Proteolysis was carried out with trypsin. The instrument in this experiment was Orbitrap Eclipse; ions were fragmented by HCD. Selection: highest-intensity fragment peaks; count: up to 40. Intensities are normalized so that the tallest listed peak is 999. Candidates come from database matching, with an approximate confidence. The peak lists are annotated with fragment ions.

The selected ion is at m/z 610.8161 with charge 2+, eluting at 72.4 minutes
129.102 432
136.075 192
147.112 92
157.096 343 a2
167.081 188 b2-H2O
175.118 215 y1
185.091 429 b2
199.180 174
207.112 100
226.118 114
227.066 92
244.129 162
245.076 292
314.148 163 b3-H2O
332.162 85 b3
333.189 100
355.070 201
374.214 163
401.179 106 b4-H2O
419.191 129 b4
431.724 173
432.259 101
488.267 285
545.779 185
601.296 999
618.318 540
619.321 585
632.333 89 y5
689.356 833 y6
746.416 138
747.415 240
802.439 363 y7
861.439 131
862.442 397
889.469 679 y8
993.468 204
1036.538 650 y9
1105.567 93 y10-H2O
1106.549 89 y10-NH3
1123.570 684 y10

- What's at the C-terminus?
  Arginine (R)

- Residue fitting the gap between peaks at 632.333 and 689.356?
  The gap amounts to 57.023; the matching residue is glycine (G) at residue mass 57.021.

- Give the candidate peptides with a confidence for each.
  PSFSLGNETLR
Confidence: 0.99
Next best: none

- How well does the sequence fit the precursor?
  The theoretical value, m/z 610.8171, yields a relative error of -1.7 ppm.

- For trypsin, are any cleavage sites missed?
  No missed sites.

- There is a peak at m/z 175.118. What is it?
  The ion observed at m/z 175.118 is y1. It represents the last residue (R), charge 1+.